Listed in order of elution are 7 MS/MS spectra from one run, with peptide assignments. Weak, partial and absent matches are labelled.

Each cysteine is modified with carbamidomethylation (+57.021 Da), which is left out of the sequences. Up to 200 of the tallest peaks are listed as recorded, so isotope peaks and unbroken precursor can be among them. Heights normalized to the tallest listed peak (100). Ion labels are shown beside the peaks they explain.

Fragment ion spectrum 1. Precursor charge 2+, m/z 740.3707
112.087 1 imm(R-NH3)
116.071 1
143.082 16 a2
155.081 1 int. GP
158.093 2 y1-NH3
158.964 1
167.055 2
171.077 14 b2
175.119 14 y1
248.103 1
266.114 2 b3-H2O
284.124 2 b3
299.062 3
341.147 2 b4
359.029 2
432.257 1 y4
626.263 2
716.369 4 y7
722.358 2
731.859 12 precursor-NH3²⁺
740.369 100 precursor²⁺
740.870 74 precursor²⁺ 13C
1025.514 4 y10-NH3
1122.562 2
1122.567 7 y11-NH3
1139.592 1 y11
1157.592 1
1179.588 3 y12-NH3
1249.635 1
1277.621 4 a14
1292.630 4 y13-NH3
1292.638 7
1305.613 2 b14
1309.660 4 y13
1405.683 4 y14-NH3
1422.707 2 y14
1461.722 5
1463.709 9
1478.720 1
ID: GP(+15.99)P(+15.99)GPP(+15.99)GRP(+15.99)GNSGIR
Reliability: medium

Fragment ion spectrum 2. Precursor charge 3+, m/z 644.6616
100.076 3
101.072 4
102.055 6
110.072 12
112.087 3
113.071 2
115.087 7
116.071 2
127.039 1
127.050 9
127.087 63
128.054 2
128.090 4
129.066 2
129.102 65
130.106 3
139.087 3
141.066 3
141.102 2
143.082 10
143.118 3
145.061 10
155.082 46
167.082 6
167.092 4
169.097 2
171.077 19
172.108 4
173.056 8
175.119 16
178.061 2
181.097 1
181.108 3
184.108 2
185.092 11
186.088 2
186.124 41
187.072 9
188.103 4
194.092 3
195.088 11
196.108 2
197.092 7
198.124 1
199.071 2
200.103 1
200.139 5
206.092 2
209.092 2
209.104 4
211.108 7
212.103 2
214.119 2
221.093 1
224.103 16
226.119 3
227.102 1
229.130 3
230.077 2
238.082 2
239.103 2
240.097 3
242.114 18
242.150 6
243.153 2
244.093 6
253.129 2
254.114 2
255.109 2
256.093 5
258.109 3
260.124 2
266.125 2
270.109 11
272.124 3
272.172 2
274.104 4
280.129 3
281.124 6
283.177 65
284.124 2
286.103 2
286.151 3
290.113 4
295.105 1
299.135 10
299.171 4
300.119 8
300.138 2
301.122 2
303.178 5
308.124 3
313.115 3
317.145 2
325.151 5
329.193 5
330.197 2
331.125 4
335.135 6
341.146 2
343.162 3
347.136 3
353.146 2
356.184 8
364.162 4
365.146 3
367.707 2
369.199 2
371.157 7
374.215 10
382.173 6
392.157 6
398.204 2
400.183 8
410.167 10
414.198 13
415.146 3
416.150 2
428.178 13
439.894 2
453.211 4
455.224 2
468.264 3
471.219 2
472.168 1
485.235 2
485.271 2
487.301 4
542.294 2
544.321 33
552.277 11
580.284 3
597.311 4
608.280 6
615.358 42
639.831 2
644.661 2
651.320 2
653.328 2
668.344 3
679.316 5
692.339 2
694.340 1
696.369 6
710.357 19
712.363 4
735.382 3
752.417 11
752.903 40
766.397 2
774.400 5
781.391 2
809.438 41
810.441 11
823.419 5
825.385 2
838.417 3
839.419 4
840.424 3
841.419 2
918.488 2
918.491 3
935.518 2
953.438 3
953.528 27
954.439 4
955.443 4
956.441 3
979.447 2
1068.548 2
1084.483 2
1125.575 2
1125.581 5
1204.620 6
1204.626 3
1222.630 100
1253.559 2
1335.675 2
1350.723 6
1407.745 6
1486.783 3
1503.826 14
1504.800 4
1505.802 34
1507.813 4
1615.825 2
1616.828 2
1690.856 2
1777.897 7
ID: no peptide assigned

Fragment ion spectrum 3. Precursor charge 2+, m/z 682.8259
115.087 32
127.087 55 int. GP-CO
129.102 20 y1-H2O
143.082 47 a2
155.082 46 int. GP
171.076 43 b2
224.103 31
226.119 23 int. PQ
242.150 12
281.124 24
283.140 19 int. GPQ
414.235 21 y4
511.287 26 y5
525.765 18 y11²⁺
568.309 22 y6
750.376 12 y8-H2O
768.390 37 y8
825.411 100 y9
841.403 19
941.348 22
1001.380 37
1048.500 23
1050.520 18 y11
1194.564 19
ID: GP(+15.99)SGPQGP(+15.99)SGPP(+15.99)GPK
Reliability: low
Next best: GP(+15.99)SGPQGP(+15.99)SGPPGP(+15.99)K (very low)

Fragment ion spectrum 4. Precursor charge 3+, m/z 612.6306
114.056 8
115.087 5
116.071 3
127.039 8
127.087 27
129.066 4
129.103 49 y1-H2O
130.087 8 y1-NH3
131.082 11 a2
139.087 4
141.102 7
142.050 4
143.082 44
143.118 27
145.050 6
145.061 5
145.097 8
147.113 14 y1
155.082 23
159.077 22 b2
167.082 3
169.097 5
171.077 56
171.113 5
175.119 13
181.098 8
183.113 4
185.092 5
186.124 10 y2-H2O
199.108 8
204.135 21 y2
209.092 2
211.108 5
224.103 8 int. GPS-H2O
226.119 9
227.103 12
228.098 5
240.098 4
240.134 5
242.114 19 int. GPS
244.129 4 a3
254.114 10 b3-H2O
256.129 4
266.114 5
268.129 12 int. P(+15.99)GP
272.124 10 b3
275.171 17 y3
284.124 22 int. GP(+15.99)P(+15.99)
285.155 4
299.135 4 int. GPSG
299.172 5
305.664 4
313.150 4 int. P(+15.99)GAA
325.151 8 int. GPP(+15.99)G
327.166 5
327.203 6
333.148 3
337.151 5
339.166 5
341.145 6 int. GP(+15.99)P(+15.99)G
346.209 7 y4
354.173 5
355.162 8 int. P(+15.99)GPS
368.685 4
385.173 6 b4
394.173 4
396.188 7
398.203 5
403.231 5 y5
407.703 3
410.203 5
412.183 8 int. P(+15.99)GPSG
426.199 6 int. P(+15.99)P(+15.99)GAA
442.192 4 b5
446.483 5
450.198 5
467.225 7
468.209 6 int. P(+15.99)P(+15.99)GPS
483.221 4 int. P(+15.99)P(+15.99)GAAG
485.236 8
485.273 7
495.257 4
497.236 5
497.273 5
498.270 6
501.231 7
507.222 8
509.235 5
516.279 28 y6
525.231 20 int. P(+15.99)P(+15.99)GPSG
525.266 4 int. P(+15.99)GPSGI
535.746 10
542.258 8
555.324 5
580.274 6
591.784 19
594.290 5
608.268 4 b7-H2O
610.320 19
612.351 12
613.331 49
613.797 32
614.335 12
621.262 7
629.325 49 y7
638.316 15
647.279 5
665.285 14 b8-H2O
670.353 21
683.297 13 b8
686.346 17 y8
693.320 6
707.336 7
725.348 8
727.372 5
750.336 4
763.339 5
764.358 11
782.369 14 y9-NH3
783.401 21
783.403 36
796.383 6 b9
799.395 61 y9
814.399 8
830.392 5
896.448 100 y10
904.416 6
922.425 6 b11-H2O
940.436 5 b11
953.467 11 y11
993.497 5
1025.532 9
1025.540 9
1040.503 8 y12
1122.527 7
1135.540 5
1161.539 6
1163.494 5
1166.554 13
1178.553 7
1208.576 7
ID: TGP(+15.99)P(+15.99)GPSGISGPP(+15.99)GP(+15.99)P(+15.99)GAAGK
Reliability: low
Next best: TGP(+15.99)PGP(+15.99)SGISGPP(+15.99)GP(+15.99)P(+15.99)GAAGK (very low); TGPP(+15.99)GP(+15.99)SGISGPP(+15.99)GP(+15.99)P(+15.99)GAAGK (very low)

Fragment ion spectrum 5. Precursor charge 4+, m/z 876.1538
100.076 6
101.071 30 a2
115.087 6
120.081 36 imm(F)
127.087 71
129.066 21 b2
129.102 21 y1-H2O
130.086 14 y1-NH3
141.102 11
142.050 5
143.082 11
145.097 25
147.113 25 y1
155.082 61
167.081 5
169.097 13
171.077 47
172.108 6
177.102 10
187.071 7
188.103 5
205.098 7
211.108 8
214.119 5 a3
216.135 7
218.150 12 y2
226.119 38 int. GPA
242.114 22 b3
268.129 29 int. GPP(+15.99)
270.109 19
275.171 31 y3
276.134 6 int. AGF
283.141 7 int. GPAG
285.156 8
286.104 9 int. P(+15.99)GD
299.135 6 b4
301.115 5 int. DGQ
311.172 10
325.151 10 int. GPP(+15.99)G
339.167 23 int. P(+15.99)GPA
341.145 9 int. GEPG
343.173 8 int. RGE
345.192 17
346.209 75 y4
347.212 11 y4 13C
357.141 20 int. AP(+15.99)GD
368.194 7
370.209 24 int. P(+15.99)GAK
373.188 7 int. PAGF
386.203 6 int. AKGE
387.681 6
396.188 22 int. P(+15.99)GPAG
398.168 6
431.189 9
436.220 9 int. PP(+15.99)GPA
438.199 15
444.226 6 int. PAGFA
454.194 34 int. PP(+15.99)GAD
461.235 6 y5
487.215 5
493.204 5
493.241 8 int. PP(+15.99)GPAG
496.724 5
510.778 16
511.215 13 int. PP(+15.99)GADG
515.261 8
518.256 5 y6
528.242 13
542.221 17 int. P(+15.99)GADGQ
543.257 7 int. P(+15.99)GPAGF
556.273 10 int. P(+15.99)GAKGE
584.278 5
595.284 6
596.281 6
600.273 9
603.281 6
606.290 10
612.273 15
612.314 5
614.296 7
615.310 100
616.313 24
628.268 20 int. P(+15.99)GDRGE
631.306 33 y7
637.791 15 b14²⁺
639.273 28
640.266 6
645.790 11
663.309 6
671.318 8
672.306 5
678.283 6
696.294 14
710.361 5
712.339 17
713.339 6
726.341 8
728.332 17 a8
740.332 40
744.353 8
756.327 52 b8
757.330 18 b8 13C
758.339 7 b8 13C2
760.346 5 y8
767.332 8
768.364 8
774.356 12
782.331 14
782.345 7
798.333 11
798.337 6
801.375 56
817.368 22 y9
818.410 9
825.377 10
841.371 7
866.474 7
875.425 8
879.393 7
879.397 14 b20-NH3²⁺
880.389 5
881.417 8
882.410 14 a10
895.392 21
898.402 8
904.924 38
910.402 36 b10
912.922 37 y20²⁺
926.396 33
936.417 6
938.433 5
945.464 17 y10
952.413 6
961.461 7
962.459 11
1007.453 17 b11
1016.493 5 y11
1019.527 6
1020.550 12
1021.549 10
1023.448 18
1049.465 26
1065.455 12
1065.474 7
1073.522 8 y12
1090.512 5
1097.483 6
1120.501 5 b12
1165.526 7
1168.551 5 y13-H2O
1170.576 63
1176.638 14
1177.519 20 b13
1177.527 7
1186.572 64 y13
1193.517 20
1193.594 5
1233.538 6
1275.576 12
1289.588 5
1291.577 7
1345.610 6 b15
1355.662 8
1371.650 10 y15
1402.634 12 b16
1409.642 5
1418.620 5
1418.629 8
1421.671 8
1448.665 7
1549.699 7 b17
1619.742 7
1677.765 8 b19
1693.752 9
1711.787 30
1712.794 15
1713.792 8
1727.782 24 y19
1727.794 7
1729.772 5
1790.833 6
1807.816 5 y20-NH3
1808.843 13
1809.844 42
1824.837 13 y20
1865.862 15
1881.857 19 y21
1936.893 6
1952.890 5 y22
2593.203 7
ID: GAP(+15.99)GDRGEPGPP(+15.99)GPAGFAGPP(+15.99)GADGQP(+15.99)GAKGEP(+15.99)GDAGAK
Reliability: very low
Next best: GAP(+15.99)GDRGEP(+15.99)GPP(+15.99)GPAGFAGPP(+15.99)GADGQP(+15.99)GAKGEPGDAGAK (very low); GAPGDRGEP(+15.99)GPP(+15.99)GPAGFAGPP(+15.99)GADGQP(+15.99)GAKGEP(+15.99)GDAGAK (very low)

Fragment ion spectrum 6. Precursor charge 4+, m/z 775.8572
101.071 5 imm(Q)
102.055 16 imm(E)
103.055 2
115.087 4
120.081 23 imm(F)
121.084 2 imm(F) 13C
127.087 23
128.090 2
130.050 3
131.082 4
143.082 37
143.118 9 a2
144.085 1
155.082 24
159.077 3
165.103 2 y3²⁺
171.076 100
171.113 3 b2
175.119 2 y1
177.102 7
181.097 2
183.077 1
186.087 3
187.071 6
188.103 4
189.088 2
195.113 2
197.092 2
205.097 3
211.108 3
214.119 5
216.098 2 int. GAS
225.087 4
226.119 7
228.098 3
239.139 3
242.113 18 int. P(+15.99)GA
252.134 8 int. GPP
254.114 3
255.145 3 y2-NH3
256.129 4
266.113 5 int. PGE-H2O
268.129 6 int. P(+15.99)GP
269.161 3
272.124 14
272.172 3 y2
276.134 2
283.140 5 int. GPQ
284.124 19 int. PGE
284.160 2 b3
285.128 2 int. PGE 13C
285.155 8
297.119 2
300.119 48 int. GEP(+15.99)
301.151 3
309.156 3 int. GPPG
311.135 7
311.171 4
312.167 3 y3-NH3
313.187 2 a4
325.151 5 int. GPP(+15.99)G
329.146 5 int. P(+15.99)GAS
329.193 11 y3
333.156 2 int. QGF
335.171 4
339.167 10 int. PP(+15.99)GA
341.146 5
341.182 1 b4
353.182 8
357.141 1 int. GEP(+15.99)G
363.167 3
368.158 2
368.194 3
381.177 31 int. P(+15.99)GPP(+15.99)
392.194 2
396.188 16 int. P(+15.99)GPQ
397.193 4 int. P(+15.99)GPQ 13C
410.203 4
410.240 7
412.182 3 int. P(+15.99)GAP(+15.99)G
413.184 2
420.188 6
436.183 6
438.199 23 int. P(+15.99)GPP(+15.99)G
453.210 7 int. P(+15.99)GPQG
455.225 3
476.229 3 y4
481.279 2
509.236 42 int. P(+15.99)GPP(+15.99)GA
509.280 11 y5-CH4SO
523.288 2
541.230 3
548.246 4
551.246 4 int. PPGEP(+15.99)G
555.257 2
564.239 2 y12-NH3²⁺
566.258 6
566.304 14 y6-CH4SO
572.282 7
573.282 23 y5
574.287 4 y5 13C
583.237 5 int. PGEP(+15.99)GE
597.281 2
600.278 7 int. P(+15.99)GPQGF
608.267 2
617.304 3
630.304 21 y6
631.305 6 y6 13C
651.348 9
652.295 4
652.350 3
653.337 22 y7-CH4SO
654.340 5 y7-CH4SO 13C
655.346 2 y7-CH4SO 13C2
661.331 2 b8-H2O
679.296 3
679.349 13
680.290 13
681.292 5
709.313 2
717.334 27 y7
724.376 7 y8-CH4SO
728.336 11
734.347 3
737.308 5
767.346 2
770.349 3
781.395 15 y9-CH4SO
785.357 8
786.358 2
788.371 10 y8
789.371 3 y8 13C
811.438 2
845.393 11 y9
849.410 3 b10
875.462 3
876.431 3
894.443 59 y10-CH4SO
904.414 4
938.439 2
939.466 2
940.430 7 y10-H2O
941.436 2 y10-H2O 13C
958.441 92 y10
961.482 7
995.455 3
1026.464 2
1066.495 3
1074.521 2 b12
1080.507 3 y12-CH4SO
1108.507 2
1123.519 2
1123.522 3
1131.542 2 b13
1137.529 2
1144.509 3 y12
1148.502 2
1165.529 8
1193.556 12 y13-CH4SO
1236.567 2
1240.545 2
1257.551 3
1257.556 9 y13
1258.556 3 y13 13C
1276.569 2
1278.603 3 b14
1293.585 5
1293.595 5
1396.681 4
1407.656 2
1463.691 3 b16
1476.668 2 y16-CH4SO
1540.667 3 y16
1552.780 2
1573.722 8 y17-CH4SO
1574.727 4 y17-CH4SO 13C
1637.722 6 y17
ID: GLP(+15.99)GPP(+15.99)GAP(+15.99)GPQGFQGPPGEP(+15.99)GEP(+15.99)GASGPM(+15.99)GPR
Reliability: very low

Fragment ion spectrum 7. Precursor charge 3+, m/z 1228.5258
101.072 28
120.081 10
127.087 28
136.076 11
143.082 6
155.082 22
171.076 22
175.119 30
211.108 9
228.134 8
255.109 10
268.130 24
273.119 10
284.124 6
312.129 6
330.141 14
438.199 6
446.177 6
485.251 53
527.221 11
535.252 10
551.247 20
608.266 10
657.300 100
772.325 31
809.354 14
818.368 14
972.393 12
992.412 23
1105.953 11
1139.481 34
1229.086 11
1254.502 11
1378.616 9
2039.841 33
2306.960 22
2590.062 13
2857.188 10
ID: unknown

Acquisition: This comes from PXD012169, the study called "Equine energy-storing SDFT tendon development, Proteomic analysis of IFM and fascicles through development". Source organism: Equus caballus. Conditions of this sample: material: superficial digital flexor tendon fascicles; time: 0 days (not weight-bearing). Cleavage enzyme: trypsin. The spectra were recorded on Q Exactive.